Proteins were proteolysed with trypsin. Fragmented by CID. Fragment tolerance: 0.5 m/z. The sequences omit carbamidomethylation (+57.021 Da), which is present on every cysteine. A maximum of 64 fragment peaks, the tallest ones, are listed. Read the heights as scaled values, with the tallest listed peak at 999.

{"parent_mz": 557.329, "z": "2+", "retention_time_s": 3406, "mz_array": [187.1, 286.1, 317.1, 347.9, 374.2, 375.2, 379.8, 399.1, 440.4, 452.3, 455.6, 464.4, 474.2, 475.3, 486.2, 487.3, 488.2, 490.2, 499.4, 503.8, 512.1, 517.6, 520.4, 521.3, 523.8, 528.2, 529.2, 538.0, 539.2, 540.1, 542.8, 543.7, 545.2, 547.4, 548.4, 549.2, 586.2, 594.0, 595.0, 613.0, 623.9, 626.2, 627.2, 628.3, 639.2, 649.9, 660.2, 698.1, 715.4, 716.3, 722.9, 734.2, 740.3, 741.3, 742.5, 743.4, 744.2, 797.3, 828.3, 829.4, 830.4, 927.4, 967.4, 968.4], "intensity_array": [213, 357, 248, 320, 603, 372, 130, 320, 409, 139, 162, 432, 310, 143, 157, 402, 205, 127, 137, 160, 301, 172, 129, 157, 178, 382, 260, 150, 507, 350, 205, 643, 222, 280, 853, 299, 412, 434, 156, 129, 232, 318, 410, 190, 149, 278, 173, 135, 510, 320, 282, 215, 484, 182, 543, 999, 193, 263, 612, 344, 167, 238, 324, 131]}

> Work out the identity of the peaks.
b2 = 187.1; b3 = 286.1; y3 = 317.1; y4 = 374.2; b4 = 399.1; y9²⁺ = 464.4; y5 = 487.3; b5 = 528.2; prec-H2O²⁺ = 548.4; y6 = 586.2; b6 = 627.2; b6 13C = 628.3; y7 = 715.4; b7 = 740.3; b7 13C = 741.3; b8 = 797.3; y8 = 828.3; y8 13C = 829.4; y9 = 927.4; b10 = 967.4; b10 13C = 968.4

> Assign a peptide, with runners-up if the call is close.
GEVLEVIGGLK [99%]

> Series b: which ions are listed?
b2, b3, b4, b5, b6, b7, b8 and b10.